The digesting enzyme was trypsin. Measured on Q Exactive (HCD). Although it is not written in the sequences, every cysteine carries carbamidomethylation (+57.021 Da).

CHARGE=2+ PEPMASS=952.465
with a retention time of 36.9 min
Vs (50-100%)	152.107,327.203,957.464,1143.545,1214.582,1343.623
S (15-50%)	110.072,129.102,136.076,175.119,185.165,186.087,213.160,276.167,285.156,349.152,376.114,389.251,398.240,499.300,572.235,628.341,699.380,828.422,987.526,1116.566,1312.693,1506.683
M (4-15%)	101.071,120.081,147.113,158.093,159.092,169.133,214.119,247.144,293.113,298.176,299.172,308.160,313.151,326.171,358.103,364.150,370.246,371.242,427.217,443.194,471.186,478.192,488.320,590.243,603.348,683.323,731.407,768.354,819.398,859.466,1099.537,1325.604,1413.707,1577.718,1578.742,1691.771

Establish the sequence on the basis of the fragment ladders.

The precursor, m/z 952.465 with charge state 2+, has neutral mass 1902.915 Da.

y series from the C-terminal end, starting value H2O + H+ (19.018):
y1 175.119: +156.101 = R
y ion 371.242: +196.123 = possibly P + V
y ion 499.300: +128.058 = Q
y ion 628.341: +129.041 = E
y ion 699.380: +71.039 = A
y ion 828.422: +129.042 = E
y ion 957.464: +129.042 = E
y ion 1143.545: +186.081 = W
y ion 1214.582: +71.037 = A
y ion 1343.623: +129.041 = E
y ion 1506.683: +163.060 = Y
y ion 1577.718: +71.035 = A
y ion 1691.771: +114.053 = N
The whole peptide (MH+) lies 212.15 above the last y ion, matching possibly L/I + V

Series: b; read from: N-terminus; start: a proton (1.007):
b2 213.160: +212.153 = possibly L/I + V
b3 327.203: +114.043 = N
b4 398.240: +71.037 = A

Reading, N- to C-terminus: [212.153 Da]NAYEAWEEAEQ[196.123 Da]R (unresolved stretches are given as masses).

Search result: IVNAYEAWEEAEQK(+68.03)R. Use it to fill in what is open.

The gap of 212.153 is IV, calculated 212.152.
The gap of 196.123 is K(+68.03), calculated 196.121.
The whole peptide comes to 1902.911 Da, against 1902.915 measured.

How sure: 99%
Fragment assignments: 101.071: immonium Q, 136.076: immonium Y, 158.093: y1-17, 159.092: immonium W, 175.119: y1, 185.165: a2, 186.087: int(NA), 213.160: b2, 214.119: int(VN), 285.156: int(VNA), 293.113: int(YE), 327.203: b3, 349.152: int(NAY), 364.150: int(AYE), 370.246: a4, 371.242: y2, 398.240: b4, 478.192: int(NAYE), 499.300: y3, 628.341: y4, 699.380: y5, 828.422: y6, 957.464: y7, 1143.545: y8, 1214.582: y9, 1325.604: y10-18, 1343.623: y10, 1506.683: y11, 1577.718: y12, 1691.771: y13